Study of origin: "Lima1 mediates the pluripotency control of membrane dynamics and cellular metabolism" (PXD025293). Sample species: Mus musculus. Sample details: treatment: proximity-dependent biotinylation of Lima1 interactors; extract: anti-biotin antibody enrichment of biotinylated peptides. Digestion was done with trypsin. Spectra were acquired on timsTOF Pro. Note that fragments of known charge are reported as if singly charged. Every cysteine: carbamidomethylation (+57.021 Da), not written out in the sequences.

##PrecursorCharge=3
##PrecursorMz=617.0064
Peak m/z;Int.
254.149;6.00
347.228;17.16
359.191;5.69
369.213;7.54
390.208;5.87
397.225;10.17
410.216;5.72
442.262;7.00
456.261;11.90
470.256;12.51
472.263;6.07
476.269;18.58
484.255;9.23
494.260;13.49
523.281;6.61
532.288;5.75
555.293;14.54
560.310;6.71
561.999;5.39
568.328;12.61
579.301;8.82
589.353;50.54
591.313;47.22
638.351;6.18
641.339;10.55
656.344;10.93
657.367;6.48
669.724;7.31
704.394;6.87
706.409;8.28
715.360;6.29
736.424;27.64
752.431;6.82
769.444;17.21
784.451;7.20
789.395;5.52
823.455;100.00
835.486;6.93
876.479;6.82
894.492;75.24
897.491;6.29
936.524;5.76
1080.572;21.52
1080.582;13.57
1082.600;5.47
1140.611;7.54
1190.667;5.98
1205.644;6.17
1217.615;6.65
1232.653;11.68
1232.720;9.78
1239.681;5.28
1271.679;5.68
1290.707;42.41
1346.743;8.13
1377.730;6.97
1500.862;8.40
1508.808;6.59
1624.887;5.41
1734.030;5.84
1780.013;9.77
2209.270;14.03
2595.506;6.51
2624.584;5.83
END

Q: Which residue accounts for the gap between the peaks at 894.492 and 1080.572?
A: The gap comes to 186.080. The residue that fits is tryptophan (W), residue mass 186.079.

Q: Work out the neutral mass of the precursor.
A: The neutral mass is 1847.997 Da, from (m/z − 1.00728) × 3.

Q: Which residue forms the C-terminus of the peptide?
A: Lysine (K).

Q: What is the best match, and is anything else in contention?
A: {"SLVTASPLWASFLESLK": 0.99}

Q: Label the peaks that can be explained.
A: 347.23 y3 +SLK, 476.27 y4 +E, 589.35 y5 +L, 736.42 y6 +F, 823.46 y7 +S, 894.49 y8 +A, 1080.57 y9 +W, 1290.71 y11 +PL, 1377.73 y12 +S, 769.44 b8, 876.48 y8-H2O, 638.35 b7-H2O, 359.19 internal-VTAS, 369.21 internal-ASPL, 397.23 internal-PLW, 484.26 internal-SPLW, 555.29 internal-PLWAS